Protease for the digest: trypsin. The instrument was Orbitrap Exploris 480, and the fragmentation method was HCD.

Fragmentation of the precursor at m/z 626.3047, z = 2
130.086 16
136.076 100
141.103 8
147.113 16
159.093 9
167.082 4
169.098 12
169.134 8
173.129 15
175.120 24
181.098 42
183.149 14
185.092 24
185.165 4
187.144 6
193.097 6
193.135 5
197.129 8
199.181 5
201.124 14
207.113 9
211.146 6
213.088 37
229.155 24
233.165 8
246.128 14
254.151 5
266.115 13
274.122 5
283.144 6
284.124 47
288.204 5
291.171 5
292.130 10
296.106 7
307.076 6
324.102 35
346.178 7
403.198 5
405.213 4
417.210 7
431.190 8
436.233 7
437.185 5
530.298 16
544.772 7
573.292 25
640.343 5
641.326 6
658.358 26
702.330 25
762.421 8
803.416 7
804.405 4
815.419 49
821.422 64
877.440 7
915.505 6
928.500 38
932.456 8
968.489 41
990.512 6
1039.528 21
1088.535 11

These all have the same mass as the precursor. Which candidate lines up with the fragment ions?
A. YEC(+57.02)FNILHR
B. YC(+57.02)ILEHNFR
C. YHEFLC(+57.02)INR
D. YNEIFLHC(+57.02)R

B, namely YC(+57.02)ILEHNFR. Ion types: b and y; matched: 3 for A, 10 for B, 3 for C and 3 for D.

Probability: 99%
Matched peaks: 175.12 (y1); 436.23 (y3); 573.29 (y4); 702.33 (y5); 815.42 (y6); 928.50 (y7); 1088.54 (y8); 544.77 (y8^2); 324.10 (b2); 437.19 (b3); 296.11 (a2); 136.08 (Y immonium)